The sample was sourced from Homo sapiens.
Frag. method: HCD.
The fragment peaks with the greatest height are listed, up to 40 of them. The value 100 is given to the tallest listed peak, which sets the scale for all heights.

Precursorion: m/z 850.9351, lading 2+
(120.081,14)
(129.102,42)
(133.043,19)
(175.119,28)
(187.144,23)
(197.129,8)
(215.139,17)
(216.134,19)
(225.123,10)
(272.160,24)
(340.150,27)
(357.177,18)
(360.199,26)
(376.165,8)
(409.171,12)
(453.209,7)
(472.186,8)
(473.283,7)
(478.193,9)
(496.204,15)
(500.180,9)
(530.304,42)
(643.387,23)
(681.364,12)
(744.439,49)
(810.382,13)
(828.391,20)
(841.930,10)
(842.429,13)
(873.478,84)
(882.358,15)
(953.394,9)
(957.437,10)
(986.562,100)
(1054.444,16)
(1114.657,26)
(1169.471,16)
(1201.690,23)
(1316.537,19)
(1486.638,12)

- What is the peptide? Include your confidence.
  1. (-17.03)-QLDC(+57.02)SKLETLGIGQR, 0.99

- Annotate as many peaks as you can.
  * 986.562 = y9
* 873.478 = y8
* 744.439 = y7
* 530.304 = y5
* 175.119 = y1
* 340.150 = b3
* 360.199 = y3
* 1114.657 = y10
* 272.160 = internal TLG
* 643.387 = y6
* 187.144 = internal TL-CO
* 1201.690 = y11
* 828.391 = b7
* 216.134 = internal SK
* 133.043 = imm. C(cam)
* 215.139 = internal TL
* 810.382 = b7-H2O
* 842.429 = precursor-NH3²⁺
* 681.364 = y12²⁺
* 841.930 = precursor-H2O²⁺
* 957.437 = b8
* 225.123 = b2
* 500.180 = b4
* 472.186 = a4
* 197.129 = a2
* 376.165 = internal C(+57.02)SK
* 473.283 = y4

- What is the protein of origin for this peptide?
  Methionine adenosyltransferase 2 subunit beta (MAT2B, Q9NZL9), residues 294 to 308.

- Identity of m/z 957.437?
  At m/z 957.437: b8, corresponding to the first 8 residues (QLDCSKLE), charge 1+.

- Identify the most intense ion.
  The signal at m/z 986.562 is annotated y9: the last 9 residues (LETLGIGQR), charge 1+.

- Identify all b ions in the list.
  b2, b3, b4, b7 and b8.